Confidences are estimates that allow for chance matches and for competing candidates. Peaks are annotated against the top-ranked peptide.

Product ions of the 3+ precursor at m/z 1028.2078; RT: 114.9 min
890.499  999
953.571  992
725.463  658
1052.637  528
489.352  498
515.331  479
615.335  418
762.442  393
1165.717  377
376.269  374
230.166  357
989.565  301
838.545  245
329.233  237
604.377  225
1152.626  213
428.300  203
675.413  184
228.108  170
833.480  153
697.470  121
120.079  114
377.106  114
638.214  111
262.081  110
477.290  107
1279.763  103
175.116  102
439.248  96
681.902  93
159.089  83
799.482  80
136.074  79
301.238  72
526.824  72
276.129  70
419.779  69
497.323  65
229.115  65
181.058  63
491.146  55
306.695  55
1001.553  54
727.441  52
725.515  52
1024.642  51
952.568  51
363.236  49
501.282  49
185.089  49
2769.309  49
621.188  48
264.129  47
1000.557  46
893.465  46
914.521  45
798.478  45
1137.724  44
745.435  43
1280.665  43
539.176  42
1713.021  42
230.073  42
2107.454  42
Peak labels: y1 +K(tmt) = 376.269 | y2 +L = 489.352 | y3 +D = 604.377 | y4 +A = 675.413 | y5 +S = 762.442 | y6 +A = 833.480 | y7 +G = 890.499 | y8 +V = 989.565 | y9 +Y = 1152.626 | b1 +(tmt)-V = 329.233 | b2 +V = 428.300 | b3 +S = 515.331 | b5 +PI = 725.463 | b6 +I = 838.545 | b7 +D = 953.571 | b8 +V = 1052.637 | b9 +I = 1165.717 | b10 +N = 1279.763 | b3-H2O = 497.323 | a1 = 301.238 | a5 = 697.470 | a8 = 1024.642 | a9 = 1137.724 | internal SP = 185.089 | internal ID = 229.115 | internal DN = 230.073 | internal NM(ox) = 262.081 | internal FQ = 276.129 | internal NM(ox)D = 377.106 | internal PIID = 439.248 | internal NM(ox)DN = 491.146 | imm F = 120.079 | imm Y = 136.074 | intact tag = 230.166
Rank 1: (tmt)-VVSPIIDVINM(ox)DNFQYVGASADLK(tmt)
Chance of being right: 0.99
Competing matches: nothing close
Modifications: a TMT 6/10/11-plex tag on the N-terminus, oxidation on M11 and a TMT 6/10/11-plex tag on K24
Formula: C133[13C]8H226N30[15N]2O42S
Calculated mass: 3081.6462 Da
Error: -14.5 ppm
Intensity explained: 79%
Bond coverage: 18 of 23
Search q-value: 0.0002
Species: Mus musculus
Measured neutral mass: 3081.602 Da
Stretches of unproven order: P4-I5, M11-Q15

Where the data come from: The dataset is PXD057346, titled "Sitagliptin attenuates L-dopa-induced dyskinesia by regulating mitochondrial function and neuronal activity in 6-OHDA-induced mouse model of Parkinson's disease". Sample from Mus musculus. Recorded for this sample: run type: fraction series; material: striatum; mixed conditions: vehicle + L-dopa and sitagliptin + L-dopa; fraction: fraction 11. enzyme=trypsin. The spectra come from Orbitrap Exploris 240, and fragmentation was by HCD.